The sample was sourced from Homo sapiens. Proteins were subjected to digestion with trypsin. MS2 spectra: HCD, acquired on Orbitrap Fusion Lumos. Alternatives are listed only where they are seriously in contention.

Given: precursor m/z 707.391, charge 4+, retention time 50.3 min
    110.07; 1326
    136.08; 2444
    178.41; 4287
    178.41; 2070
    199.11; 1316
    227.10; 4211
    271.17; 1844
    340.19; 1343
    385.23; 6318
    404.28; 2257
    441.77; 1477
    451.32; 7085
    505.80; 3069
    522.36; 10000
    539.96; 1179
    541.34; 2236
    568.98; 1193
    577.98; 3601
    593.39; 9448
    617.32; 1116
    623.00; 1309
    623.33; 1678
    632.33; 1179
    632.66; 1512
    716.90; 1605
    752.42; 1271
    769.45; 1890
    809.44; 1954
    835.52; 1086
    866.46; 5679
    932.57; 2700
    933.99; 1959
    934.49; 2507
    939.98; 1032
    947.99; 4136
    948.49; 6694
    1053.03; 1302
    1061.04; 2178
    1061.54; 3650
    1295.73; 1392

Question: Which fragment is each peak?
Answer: 451.32 (y1), 522.36 (y2), 593.39 (y3), 835.52 (y5), 932.57 (y6), 404.28 (b1), 541.34 (b2), 271.17 (b2 2+), 769.45 (b4), 385.23 (b4 2+), 441.77 (b5 2+), 505.80 (b6 2+), 1295.73 (b9), 716.90 (b10 2+), 752.42 (b11 2+), 809.44 (b12 2+), 539.96 (b12 3+), 866.46 (b13 2+), 577.98 (b13 3+), 947.99 (b14 2+), 632.33 (b14 3+), 1061.04 (b16 2+), 199.11 (internal PE-CO), 227.10 (internal PE), 340.19 (internal PEI), 110.07 (H immonium), 136.08 (Y immonium), 632.66 (b14 3+ isotope), 948.49 (b14 2+ isotope), 1061.54 (b16 2+ isotope)

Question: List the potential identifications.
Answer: (tmtpro)-VHLDIQVGEHANNYPEIAAK(tmtpro)
Confidence: almost certain
Other candidates: nothing close